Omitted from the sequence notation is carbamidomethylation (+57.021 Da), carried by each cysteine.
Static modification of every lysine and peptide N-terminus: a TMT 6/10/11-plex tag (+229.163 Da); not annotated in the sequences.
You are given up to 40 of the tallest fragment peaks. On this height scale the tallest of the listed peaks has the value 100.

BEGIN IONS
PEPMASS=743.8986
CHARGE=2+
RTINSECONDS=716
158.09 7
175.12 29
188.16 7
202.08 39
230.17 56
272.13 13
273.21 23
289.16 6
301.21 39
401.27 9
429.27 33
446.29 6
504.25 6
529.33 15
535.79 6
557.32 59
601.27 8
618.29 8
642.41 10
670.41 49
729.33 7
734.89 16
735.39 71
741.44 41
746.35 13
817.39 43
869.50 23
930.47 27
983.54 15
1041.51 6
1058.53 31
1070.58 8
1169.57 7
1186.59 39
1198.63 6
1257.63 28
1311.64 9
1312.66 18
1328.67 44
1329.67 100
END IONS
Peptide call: AQQIAQNSQNR
Certainty: confident, 99%
Competing matches: none
Chemical formula: C57[13C]4H104N21[15N]O21; Calculated monoisotopic mass: 1485.7851 Da; Mass error: -1.6 ppm; Explained intensity: 74%; Bond coverage: 10 of 10; Residues whose order the peaks leave open: none
Ions assigned: [(175.12, "y1 +R"), (289.16, "y2 +N"), (504.25, "y4 +SQ"), (618.29, "y5 +N"), (746.35, "y6 +Q"), (817.39, "y7 +A"), (930.47, "y8 +I"), (1058.53, "y9 +Q"), (1186.59, "y10 +Q"), (301.21, "b1 +A"), (429.27, "b2 +Q"), (557.32, "b3 +Q"), (670.41, "b4 +I"), (741.44, "b5 +A"), (869.50, "b6 +Q"), (983.54, "b7 +N"), (1070.58, "b8 +S"), (1198.63, "b9 +Q"), (158.09, "y1-NH3"), (272.13, "y2-NH3"), (601.27, "y5-NH3"), (729.33, "y6-NH3"), (1041.51, "y9-NH3"), (1169.57, "y10-NH3"), (273.21, "a1"), (401.27, "a2"), (529.33, "a3"), (642.41, "a4"), (734.89, "p-H2O 2+"), (735.39, "p-NH3 2+"), (230.17, "intact tag")]

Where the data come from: Sample origin: Chryseobacterium sp. P567. Recorded for this sample: strain: WX1; material: cells; time: 24 h; medium: doxycycline degradation medium. The peptides result from digestion with trypsin. These are HCD spectra acquired on Orbitrap Exploris 480.